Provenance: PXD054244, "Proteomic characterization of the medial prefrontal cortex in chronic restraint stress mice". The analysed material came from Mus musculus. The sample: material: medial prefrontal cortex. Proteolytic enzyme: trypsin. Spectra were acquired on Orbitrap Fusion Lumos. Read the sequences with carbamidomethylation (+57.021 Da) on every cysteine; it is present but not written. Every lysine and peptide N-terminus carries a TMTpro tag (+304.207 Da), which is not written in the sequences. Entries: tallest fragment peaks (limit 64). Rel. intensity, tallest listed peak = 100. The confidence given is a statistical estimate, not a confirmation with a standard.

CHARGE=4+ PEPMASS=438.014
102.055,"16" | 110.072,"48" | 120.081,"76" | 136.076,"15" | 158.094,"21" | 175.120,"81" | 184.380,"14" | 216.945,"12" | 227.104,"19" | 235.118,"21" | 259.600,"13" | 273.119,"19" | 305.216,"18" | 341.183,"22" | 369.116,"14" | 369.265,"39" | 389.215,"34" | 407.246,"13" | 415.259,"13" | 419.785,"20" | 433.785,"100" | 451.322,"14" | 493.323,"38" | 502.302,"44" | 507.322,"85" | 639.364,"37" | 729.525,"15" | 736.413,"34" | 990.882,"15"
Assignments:
175.120 → y1
389.215 → y3
502.302 → y4
639.364 → y5
736.413 → y6
369.265 → b1^2+
433.785 → b2^2+
507.322 → b3^2+
158.094 → y1-NH3
273.119 → y2-NH3
102.055 → imm E
110.072 → imm H
120.081 → imm F
305.216 → intact tag
Best candidate: KEFPHLVDR (0.99)
Modified residues: only the fixed ones
Calculated mass: 1748.0230 Da
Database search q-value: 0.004
Protein's organism: Mus musculus
Order not fixed by the main ion series: V7-D8